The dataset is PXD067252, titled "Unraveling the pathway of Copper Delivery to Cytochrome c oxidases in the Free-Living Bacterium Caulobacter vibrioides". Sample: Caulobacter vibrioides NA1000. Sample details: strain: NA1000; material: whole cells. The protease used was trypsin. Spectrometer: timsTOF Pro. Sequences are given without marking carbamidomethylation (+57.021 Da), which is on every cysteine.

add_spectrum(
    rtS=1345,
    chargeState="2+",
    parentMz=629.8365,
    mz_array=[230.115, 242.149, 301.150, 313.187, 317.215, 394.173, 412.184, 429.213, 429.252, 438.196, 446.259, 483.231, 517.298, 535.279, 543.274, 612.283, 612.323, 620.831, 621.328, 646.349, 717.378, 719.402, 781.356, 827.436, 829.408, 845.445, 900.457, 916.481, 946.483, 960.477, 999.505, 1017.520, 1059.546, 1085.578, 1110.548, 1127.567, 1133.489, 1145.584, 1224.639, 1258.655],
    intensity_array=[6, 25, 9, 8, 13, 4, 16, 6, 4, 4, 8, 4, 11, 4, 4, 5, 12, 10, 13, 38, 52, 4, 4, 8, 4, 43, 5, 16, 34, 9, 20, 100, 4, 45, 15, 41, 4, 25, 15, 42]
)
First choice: IQATQAEAEGLK (0.99)
Mods: none; Monoisotopic mass: 1257.6565 Da; Cleavages seen: 9 of 11; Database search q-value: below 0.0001; Source protein: CBS domain containing protein (CCNA_02709, A0A0H3CBA0); Position in protein: 126-137; Species: Caulobacter vibrioides
Labelled peaks: 317.215 y3 +GLK, 446.259 y4 +E, 517.298 y5 +A, 646.349 y6 +E, 717.378 y7 +A, 845.445 y8 +Q, 946.483 y9 +T, 1017.520 y10 +A, 1145.584 y11 +Q, 242.149 b2 +IQ, 313.187 b3 +A, 827.436 y8-H2O, 999.505 y10-H2O, 1127.567 y11-H2O, 620.831 p-H2O^2+, 621.328 p-NH3^2+, 1258.655 p, 230.115 internal-TQ, 301.150 internal-QAT, 429.213 internal-QATQ